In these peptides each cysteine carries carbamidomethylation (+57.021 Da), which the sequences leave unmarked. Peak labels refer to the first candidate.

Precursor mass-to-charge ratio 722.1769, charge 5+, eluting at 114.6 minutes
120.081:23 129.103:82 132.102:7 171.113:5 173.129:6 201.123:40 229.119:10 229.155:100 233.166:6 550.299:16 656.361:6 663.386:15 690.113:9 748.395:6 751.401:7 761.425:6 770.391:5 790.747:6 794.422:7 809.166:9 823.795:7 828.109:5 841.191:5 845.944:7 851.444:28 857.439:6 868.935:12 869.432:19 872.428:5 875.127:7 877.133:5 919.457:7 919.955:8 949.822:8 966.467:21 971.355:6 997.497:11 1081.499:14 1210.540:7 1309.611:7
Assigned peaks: 550.299 is y4, 663.386 is y5 +L, 794.422 is y6 +M, 851.444 is y7 +G, 966.467 is y8 +N[+0.9840], 1081.499 is y9 +D, 1210.540 is y10 +E, 1309.611 is y11 +V, 868.935 is y15^2, 919.457 is y16^2 +T, 997.497 is y18^2 +GV, 229.119 is b2 +DI, 761.425 is b6, 201.123 is a2, 656.361 is internal PTKTVE, 120.081 is Imm-F, 869.432 is y15^2 M+1, 919.955 is y16^2 M+1
Candidate sequences:
1. DIKEFKSMFIVFKGVTPTKTVEDN[+0.9840]GMLRFEV (0.90)
Elemental formula: C165H260N38O48S2
Theoretical neutral mass: 3605.8514 Da
Intensity explained: 45%
Bonds covered: 13 of 30
Precursor neutral mass: 3605.848 Da
Residues whose order the peaks leave open: D1-I2, K3-K6, S7-K13, G14-V15, P17-T20, R28-V31

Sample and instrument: enzyme=Asp-N. Instrument used: Orbitrap Exploris 480. Fragmentation used: HCD.